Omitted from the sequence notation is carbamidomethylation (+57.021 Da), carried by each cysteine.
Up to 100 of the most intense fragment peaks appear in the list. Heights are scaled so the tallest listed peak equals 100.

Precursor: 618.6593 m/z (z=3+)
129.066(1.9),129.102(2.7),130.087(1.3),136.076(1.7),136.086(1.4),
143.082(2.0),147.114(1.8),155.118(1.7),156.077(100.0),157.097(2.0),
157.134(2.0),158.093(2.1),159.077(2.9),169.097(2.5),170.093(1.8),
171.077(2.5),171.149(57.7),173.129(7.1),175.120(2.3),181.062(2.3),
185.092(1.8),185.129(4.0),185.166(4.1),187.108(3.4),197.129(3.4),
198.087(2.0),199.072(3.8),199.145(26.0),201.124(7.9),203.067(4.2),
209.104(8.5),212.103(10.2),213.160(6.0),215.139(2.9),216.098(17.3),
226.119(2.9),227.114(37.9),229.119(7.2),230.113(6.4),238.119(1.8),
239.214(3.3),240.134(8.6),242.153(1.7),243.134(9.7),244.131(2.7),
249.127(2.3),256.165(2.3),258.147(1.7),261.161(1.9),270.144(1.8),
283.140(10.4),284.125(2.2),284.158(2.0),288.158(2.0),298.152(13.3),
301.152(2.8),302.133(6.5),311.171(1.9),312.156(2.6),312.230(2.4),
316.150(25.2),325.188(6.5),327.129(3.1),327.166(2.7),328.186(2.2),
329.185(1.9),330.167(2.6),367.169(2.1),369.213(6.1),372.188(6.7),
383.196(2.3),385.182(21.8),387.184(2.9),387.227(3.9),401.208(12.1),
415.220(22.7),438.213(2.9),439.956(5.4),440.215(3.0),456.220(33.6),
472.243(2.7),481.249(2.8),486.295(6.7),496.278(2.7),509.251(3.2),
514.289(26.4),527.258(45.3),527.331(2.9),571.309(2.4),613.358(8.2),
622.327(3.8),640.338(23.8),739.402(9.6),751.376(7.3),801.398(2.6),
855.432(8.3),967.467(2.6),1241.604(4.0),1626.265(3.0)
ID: VVSDLVGSLESQLAASAAH [99%]
Precursor mass error: +1.6 ppm
Intensity explained: 85%
Bonds covered: 12 of 18
From protein: Transcription initiation factor TFIID subunit 4 (TAF4, O00268)
Location: 21-39
Precursor neutral mass: 1852.956 Da
Termini: one end was not made by the enzyme
Order not shown by the fragments: S3-D4, G7-E10, S11-Q12
Peak assignments:
129.102	internal VG-CO
143.082	internal AA
156.077	y1
157.097	internal VG
157.134	internal LA-CO
159.077	internal AS
169.097	internal VS-H2O
171.149	a2
173.129	internal SL-CO
185.129	internal LA
185.166	internal LV-CO
187.108	internal VS
198.087	internal SQ-H2O
199.145	b2
201.124	internal SL
203.067	internal SD
209.104	y2-H2O
212.103	internal AAS-H2O
213.160	internal LV
215.139	internal LE-CO
216.098	internal SQ
226.119	internal VGS-H2O
227.114	y2
229.119	internal DL
230.113	internal AAS
240.134	internal GSL-H2O
243.134	internal LE
244.131	internal VGS
256.165	internal LAA
258.147	internal GSL
284.125	internal VSD-H2O
298.152	y3
301.152	internal AASA
302.133	internal VSD
311.171	internal SQL-H2O
312.156	internal SLE-H2O
316.150	internal SDL
328.186	internal DLV
329.185	internal SQL
330.167	internal SLE
367.169	y4-H2O
383.196	b4-H2O
385.182	y4
401.208	b4
415.220	internal VSDL
438.213	y5-H2O
456.220	y5
486.295	a5
496.278	b5-H2O
509.251	y6-H2O
514.289	b5
527.258	y6
613.358	b6
622.327	y7-H2O
640.338	y7
739.402	b8-H2O
751.376	y8-NH3
855.432	y9
1241.604	y13

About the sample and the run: This one is from Homo sapiens. Sample details: strain: Flp-In T-REx HEK293; material: cell lysate; genotype: stable expression of EGFP-CALCOCO1; treatment: bait: EGFP-CALCOCO1; extract: GFP immunoprecipitate. The proteins had been digested by trypsin. Instrument and fragmentation method: Q Exactive, HCD.